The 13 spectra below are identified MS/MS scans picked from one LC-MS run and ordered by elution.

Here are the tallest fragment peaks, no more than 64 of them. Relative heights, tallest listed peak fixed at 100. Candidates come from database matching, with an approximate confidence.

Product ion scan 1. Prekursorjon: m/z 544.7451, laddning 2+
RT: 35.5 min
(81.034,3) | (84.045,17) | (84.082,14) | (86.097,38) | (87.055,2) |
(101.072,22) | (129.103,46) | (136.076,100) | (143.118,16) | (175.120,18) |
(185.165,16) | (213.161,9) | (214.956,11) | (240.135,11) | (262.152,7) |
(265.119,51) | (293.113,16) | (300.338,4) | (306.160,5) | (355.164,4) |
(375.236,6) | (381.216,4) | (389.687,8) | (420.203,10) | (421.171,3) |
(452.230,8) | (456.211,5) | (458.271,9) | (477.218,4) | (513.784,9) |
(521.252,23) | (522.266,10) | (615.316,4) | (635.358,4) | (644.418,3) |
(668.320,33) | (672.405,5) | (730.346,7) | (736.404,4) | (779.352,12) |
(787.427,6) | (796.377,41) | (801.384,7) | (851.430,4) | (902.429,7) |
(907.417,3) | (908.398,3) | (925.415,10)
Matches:
1. YEQFTNMR [very high, 99%]
Protein match: Replication protein A1, small (PF3D7_0904800, Q8I3A1) | Order not shown by the fragments: none
Peak assignments:
y1	175.12
y2	306.16
y3	420.20
y4	521.25
y5	668.32
y6	796.38
y7	925.42
b2	293.11
b3	421.17
y6-NH3	779.35
y6-H2O²⁺	389.69
y7-H2O	907.42
y7-NH3	908.40
a2	265.12
imm(E-H2O)	84.05
imm(N)	87.06
imm(Q)	101.07
imm(Y)	136.08

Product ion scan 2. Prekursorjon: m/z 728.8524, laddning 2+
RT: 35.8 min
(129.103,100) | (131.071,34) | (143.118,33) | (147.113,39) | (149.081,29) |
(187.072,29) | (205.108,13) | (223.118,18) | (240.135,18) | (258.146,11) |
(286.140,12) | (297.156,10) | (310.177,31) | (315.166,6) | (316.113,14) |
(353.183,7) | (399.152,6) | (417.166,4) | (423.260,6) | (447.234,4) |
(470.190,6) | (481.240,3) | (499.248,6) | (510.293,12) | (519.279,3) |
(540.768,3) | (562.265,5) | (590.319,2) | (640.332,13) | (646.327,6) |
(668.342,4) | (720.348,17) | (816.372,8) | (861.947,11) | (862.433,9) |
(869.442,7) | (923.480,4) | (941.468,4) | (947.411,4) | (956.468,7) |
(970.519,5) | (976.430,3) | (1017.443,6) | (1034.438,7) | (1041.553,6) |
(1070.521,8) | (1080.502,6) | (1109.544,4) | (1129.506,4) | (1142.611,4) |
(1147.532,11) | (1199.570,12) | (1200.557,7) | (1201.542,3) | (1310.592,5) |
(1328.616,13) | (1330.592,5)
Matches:
1. KEENSEVMSLYK [very high, 99%]
Protein match: Glutamic acid-rich protein GARP (PF3D7_0113000, Q9U0N1) | Order not shown by the fragments: E6-V7
Peak assignments:
y1	147.11
y2	310.18
y3	423.26
y4	510.29
y7	869.44
y8	956.47
y9	1070.52
y10	1199.57
y11	1328.62
b2	258.15
b7	816.37
b8	947.41
b9	1034.44
b10	1147.53
b11	1310.59
y1-H2O	129.10
b2-H2O	240.14
b10-H2O	1129.51
precursor-NH3²⁺	720.35

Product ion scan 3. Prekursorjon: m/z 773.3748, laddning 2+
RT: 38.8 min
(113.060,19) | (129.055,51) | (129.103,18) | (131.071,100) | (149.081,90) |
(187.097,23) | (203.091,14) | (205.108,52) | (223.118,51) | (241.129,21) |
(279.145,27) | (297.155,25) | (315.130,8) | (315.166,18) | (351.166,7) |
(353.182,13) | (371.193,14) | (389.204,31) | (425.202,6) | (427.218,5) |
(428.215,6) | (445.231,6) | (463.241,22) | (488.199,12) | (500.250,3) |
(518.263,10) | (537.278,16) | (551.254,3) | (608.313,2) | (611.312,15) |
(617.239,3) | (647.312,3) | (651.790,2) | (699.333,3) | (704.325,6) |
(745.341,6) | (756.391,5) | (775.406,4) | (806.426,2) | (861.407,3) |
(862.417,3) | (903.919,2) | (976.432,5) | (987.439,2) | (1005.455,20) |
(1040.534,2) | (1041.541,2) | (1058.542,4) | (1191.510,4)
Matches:
1. ILQGEPYKEPENE [high, 90%]
Protein match: Uncharacterized protein (PF3D7_0828900, Q8IBC0) | Order not shown by the fragments: I1-Q3, G4-E5, P6-Y7, P10-E13
Peak assignments:
y4	488.20
y5	617.24
y6	745.34
y8	1005.46
y10	1191.51
b9	1058.54
y8-H2O	987.44
y11-NH3²⁺	651.79
b9-H2O	1040.53
b9-NH3	1041.54

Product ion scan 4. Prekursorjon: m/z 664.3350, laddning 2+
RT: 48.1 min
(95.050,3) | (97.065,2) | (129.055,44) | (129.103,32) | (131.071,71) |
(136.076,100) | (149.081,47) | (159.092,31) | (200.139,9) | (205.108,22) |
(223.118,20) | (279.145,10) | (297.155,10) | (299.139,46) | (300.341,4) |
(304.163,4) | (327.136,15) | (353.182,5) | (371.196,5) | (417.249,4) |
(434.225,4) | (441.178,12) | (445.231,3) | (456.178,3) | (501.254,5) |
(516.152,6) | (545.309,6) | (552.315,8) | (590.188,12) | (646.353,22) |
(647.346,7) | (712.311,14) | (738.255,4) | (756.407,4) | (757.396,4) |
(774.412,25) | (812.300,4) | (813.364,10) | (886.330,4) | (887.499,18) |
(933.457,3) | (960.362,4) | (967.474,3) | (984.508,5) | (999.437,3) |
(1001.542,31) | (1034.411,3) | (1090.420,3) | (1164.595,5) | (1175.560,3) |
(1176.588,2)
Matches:
1. YYNLQTQLER [very high, 99%]
Protein match: Leucine carboxyl methyltransferase 1 (PF3D7_1439700, Q8IL72) | Order not shown by the fragments: E9-R10
Peak assignments:
y2	304.16
y3	417.25
y4	545.31
y5	646.35
y6	774.41
y7	887.50
y8	1001.54
y9	1164.60
b2	327.14
b3	441.18
y6-H2O	756.41
y6-NH3	757.40
y8-NH3	984.51
a2	299.14
int. QLE-H2O	353.18
int. QLE	371.20
imm(Y)	136.08

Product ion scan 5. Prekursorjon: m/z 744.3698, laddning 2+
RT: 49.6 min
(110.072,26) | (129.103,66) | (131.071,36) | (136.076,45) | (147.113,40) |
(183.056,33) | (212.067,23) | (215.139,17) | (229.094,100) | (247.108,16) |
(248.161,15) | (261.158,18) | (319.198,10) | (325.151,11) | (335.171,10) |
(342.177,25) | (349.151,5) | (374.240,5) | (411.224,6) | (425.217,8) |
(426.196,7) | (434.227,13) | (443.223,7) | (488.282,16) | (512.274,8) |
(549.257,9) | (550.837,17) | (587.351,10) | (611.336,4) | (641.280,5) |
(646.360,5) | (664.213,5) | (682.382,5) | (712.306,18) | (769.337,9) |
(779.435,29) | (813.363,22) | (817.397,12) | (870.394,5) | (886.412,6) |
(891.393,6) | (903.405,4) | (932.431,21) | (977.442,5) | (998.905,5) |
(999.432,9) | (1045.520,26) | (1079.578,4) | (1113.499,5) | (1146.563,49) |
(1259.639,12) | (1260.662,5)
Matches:
1. NNITLDDDVNINK [very high, 99%]
Protein match: Arginyl-tRNA--protein transferase (PF3D7_0212900, O96210) | Order not shown by the fragments: none
Peak assignments:
y1	147.11
y2	261.16
y3	374.24
y4	488.28
y5	587.35
y7	817.40
y8	932.43
y9	1045.52
y10	1146.56
y11	1259.64
b2	229.09
b3	342.18
b4	443.22
y1-H2O	129.10
b2-NH3	212.07
b3-NH3	325.15
b4-H2O	425.22
b4-NH3	426.20
b7-NH3	769.34
int. IT	215.14

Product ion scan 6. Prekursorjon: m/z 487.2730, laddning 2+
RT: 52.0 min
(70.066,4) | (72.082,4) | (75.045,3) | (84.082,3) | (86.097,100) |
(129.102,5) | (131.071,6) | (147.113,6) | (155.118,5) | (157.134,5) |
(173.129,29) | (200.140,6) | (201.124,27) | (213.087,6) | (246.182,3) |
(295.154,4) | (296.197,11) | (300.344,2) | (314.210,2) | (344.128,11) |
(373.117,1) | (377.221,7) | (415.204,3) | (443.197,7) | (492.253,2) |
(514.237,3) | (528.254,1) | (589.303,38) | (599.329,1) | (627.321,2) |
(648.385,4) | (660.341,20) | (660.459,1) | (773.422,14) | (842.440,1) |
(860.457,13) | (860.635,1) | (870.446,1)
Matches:
1. LSLAPDMVK [very high, 99%]
Protein match: High molecular weight rhoptry protein 2 (RhopH2, C0H571) | Order not shown by the fragments: none
Peak assignments:
y1	147.11
y2	246.18
y3	377.22
y4	492.25
y5	589.30
y5²⁺	295.15
y6	660.34
y7	773.42
y8	860.46
b2	201.12
b3	314.21
y1-H2O	129.10
y8-H2O	842.44
b3-H2O	296.20
a2	173.13
int. PD	213.09
int. PDM	344.13
int. PDMV	443.20
imm(P)	70.07
imm(V)	72.08
imm(K-NH3)	84.08
imm(L/I)	86.10

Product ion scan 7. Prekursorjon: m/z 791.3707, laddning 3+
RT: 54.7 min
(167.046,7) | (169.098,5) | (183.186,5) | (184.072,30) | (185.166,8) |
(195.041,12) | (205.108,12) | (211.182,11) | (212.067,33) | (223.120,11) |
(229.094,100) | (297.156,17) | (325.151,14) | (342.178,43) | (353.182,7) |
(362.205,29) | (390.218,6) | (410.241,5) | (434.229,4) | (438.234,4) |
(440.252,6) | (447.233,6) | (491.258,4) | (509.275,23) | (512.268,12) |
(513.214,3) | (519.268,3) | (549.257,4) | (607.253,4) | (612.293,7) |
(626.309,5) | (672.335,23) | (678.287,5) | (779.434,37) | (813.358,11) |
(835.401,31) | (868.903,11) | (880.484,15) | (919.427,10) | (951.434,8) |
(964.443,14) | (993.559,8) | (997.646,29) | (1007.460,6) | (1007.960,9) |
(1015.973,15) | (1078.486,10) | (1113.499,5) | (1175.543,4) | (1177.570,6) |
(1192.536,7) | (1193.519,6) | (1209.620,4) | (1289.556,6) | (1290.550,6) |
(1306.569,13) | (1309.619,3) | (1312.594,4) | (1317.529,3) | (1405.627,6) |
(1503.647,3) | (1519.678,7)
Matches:
1. NNILFNHNVNNNEYYFSQK [very high, 99%]
Protein match: Protein DOP1 homolog PFC0245c (PFC0245c, O97239) | Order not shown by the fragments: L4-H7, S17-Q18
Peak assignments:
y3	362.21
y4	509.28
y5	672.34
y6	835.40
y7	964.44
y8	1078.49
y9	1192.54
y10	1306.57
y11	1405.63
y12	1519.68
y16²⁺	1015.97
b2	229.09
b3	342.18
b18²⁺	1113.50
y4-H2O	491.26
y10-NH3	1289.56
y16-NH3²⁺	1007.46
b2-NH3	212.07
b3-NH3	325.15
b4-NH3	438.23
y16-NH3²⁺ 13C	1007.96
y10-NH3 13C	1290.55

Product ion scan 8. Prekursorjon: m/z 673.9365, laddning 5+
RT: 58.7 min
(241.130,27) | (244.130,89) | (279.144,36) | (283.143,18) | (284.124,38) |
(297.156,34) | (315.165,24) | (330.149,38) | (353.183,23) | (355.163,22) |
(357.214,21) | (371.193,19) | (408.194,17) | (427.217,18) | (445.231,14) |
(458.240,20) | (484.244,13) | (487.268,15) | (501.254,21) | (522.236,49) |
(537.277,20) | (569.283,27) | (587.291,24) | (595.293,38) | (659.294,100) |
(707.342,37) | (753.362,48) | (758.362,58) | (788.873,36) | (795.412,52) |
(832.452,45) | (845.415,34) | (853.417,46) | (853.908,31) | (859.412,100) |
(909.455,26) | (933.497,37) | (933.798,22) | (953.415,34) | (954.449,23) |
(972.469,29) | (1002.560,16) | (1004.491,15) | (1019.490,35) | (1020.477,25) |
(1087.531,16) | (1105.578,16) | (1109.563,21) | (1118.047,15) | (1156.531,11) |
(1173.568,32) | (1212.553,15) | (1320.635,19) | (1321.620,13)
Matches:
1. IDKPDAASEDELRQHLNLFSNITVHNNM(+15.99)K [high, 90%]
Protein match: Small GTP-binding protein sar1 (PF3D7_0416800, Q8I1S0) | Order not shown by the fragments: I1-K3, P4-D5, A7-H15, L16-L18, S20-I22, N27-K29
Peak assignments:
y3	408.19
y4	522.24
y5	659.29
y5²⁺	330.15
y6	758.36
y7	859.41
y10	1173.57
y10²⁺	587.29
y11	1320.64
y23³⁺	909.46
b3	357.21
b5	569.28
b15²⁺	853.42
y4-CH4SO	458.24
y5-CH4SO	595.29
y7-CH4SO	795.41
y10-NH3	1156.53
int. PDA	284.12
int. SNI-H2O	297.16
int. SNI	315.17
int. PDAA	355.16

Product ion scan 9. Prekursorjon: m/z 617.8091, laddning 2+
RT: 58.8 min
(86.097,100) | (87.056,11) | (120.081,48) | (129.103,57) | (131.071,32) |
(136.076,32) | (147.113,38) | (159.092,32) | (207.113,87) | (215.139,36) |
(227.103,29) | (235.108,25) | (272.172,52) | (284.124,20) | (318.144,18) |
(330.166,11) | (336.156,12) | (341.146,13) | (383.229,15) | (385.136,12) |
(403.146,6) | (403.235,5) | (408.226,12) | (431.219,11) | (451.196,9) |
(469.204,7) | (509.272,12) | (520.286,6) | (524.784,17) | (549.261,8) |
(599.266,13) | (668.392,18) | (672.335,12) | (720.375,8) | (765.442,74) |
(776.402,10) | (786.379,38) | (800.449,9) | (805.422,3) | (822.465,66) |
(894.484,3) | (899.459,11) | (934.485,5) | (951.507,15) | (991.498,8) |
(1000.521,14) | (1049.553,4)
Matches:
1. SFTINYTNFK [very high, 99%]
Protein match: Uncharacterized protein (PF3D7_1466800, Q8IKG9) | Order not shown by the fragments: S1-F2, N8-F9
Peak assignments:
y1	147.11
y3	408.23
y4	509.27
y5	672.34
y6	786.38
y7	899.46
y8	1000.52
b2	235.11
b3	336.16
y1-H2O	129.10
b3-H2O	318.14
a2	207.11
int. TI	215.14
imm(L/I)	86.10
imm(N)	87.06
imm(F)	120.08
imm(Y)	136.08

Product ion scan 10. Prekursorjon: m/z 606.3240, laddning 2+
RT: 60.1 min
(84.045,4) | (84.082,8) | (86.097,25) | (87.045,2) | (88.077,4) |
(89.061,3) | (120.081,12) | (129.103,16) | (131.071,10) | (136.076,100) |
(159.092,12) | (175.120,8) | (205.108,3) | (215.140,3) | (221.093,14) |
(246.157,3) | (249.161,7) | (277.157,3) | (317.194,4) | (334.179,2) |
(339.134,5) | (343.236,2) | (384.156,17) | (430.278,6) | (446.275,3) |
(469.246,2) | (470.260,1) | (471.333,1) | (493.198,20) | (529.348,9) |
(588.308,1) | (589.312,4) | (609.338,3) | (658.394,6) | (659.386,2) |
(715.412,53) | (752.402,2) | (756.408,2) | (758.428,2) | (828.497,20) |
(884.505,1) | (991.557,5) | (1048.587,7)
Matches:
1. YGYLGEVIAAR [very high, 99%]
Order not shown by the fragments: none
Peak assignments:
y1	175.12
y2	246.16
y3	317.19
y4	430.28
y5	529.35
y6	658.39
y7	715.41
y8	828.50
y9	991.56
y10	1048.59
b2	221.09
b3	384.16
int. YL-CO	249.16
int. YL	277.16
int. GYL	334.18
imm(E-H2O)	84.05
imm(L/I)	86.10
imm(Y)	136.08

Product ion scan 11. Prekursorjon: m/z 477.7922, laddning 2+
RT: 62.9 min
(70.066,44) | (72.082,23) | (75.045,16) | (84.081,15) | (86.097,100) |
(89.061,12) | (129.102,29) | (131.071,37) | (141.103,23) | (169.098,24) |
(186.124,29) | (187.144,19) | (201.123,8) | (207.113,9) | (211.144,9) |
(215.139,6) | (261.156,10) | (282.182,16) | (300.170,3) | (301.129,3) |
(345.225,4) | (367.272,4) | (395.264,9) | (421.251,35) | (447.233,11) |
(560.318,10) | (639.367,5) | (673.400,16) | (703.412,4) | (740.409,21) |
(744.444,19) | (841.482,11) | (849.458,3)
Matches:
1. LPALLWNK [very high, 99%]
Protein match: Ring-exported protein 1 (PF3D7_0935900, Q8I2G1) | Order not shown by the fragments: N7-K8
Peak assignments:
y2	261.16
y3	447.23
y4	560.32
y5	673.40
y6	744.44
y7	841.48
y7²⁺	421.25
b2	211.14
b3	282.18
b4	395.26
y1-H2O	129.10
a4	367.27
int. PA-CO	141.10
int. PA	169.10
int. LW	300.17
int. WN	301.13
imm(P)	70.07
imm(K-NH3)	84.08
imm(L/I)	86.10

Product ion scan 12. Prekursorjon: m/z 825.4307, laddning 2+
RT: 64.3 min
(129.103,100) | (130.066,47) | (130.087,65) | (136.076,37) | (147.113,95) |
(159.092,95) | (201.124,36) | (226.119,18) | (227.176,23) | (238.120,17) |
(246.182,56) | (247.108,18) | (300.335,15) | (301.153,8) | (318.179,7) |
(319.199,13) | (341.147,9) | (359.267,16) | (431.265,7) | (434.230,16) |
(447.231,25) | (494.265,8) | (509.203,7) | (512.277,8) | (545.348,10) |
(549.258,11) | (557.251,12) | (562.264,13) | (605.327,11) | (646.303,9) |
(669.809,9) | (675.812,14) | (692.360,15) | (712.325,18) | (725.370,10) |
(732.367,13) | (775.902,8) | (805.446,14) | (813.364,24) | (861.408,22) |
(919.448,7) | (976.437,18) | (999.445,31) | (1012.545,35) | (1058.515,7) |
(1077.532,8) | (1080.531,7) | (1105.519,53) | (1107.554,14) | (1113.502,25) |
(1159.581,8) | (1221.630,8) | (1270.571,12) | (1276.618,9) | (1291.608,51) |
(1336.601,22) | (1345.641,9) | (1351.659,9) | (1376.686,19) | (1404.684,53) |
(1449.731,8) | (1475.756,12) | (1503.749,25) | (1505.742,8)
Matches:
1. VTVEDERFEWLVK [very high, 99%]
Protein match: Obg-like ATPase 1 (PF3D7_0722400, Q8IBM9) | Order not shown by the fragments: V3-E4, D5-E9
Peak assignments:
y1	147.11
y2	246.18
y3	359.27
y4	545.35
y9	1221.63
y11	1449.73
y11²⁺	725.37
y12²⁺	775.90
b2	201.12
b9	1105.52
b10	1291.61
b10²⁺	646.30
b11	1404.68
b12	1503.75
y1-H2O	129.10
y1-NH3	130.09
a11	1376.69
a12	1475.76
int. ERFE	562.26
imm(W)	159.09

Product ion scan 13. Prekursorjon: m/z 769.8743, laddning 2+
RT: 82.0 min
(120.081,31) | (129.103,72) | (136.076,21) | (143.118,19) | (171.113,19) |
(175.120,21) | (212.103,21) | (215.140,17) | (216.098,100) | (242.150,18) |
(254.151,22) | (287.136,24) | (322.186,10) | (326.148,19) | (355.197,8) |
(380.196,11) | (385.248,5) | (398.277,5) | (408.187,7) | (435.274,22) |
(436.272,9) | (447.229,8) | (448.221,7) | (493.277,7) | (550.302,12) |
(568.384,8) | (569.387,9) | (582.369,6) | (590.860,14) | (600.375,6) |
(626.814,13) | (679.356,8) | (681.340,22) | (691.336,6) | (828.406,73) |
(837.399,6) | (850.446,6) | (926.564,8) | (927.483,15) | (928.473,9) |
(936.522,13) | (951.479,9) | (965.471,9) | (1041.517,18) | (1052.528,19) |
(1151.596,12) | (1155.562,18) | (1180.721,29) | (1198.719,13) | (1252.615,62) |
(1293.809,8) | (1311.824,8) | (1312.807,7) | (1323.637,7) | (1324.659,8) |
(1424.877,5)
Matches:
1. TNAPNNVFMDIFR [very high, 99%]
Protein match: tRNA (guanine(26)-N(2))-dimethyltransferase (PF3D7_1319300, Q8IEC3) | Order not shown by the fragments: T1-N2
Peak assignments:
y1	175.12
y2	322.19
y3	435.27
y4	550.30
y5	681.34
y6	828.41
y7	927.48
y8	1041.52
y9	1155.56
y10	1252.62
y10²⁺	626.81
y11	1323.64
b2	216.10
b3	287.14
int. PN	212.10
int. PNN	326.15
imm(F)	120.08

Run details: Taxon: Plasmodium falciparum 3D7. Conditions of this sample: strain: 3D7. Proteolysis: trypsin. For these measurements the instrument was Q Exactive HF-X and fragmentation was done by HCD.